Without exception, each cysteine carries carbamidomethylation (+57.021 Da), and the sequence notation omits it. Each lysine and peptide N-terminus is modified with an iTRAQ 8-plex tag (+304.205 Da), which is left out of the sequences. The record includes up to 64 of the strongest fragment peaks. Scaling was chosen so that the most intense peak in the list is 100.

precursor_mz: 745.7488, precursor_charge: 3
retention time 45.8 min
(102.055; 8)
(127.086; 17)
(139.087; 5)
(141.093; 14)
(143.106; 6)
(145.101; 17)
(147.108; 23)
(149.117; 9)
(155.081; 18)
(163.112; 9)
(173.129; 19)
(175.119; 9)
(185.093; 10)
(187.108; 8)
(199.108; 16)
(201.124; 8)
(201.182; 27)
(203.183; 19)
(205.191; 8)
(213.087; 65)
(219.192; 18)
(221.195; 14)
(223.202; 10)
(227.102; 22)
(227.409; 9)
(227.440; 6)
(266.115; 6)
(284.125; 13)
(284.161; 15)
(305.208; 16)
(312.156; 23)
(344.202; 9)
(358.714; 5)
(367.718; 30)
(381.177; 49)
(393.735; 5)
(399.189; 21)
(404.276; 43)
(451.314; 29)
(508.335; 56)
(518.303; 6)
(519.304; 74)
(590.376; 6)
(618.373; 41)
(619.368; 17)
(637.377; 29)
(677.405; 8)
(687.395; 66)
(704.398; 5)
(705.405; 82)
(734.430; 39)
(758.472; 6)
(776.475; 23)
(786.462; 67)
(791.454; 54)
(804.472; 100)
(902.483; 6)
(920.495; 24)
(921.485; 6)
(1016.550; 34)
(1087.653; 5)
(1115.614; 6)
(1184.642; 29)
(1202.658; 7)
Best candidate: VDVSVPDVSIEGPEGK
Estimated confidence: almost certain, 99%
Modifications: only the fixed ones; Mass error: -0.4 ppm; Observed mass: 2234.225 Da; Stretches of unproven order: P6-D7
Fragment ions: b5 (804.47), b4 (705.41), b2 (519.30), b5-H2O (786.46), b4-H2O (687.40), PD internal (213.09), y2 (508.34), y5 (791.45), b1 (404.28), b3 (618.37), y4 (734.43), b7 (1016.55), y4++ (367.72), b9-H2O (1184.64), y1 (451.31), y3 (637.38), y6 (920.50), VPD internal (312.16), a5 (776.48), PE internal (227.10), GP internal (155.08), GP-CO internal (127.09), y3-H2O (619.37), PE-CO internal (199.11), tag ion (305.21), PD-CO internal (185.09), VS internal (187.11), a4 (677.41), Imm-E (102.06), b9 (1202.66), y6-H2O (902.48), a3 (590.38), b8 (1115.61), y4-H2O++ (358.71)

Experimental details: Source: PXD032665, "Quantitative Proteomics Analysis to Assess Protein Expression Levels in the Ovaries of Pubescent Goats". The origin of the sample is Capra hircus. Conditions of this sample: strain: Anhui white goat; material: ovary; itraq mix: prepubertal and pubertal ovaries. Digest: trypsin. The instrument in this experiment was Q Exactive HF.